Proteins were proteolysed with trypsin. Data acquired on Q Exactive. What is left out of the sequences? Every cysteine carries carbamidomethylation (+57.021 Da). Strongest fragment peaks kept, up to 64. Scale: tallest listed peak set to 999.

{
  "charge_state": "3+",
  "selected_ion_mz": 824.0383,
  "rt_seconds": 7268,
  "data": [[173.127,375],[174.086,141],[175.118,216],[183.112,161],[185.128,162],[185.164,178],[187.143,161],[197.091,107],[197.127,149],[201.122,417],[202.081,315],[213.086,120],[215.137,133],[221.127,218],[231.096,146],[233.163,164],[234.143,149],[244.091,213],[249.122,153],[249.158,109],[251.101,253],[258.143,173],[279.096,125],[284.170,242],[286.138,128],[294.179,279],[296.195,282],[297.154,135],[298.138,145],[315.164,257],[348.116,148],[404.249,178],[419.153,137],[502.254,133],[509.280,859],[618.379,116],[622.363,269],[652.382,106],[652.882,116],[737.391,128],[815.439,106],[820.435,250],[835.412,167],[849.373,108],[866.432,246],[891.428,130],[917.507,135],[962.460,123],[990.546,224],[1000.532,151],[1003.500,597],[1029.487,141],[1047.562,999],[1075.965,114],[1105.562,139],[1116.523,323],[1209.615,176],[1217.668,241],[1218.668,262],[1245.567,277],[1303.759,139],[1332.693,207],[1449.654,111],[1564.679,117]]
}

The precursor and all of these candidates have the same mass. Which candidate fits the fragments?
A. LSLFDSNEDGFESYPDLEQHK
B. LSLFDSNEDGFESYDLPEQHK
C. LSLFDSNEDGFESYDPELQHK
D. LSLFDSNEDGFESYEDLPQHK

LSLFDSNEDGFESYEDLPQHK, choice D. Per candidate, the matched b and y ions number 8 for A, 8 for B, 8 for C and 11 for D.

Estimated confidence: 99%
Marked peaks: 173.127 is a2, 183.112 is b2-H2O, 201.122 is b2, 284.170 is y2, 296.195 is b3-H2O, 509.280 is y4, 622.363 is y5, 737.391 is y6, 866.432 is y7, 1029.487 is y8, 1116.523 is y9, 1245.567 is y10, 1449.654 is y12, 1564.679 is y13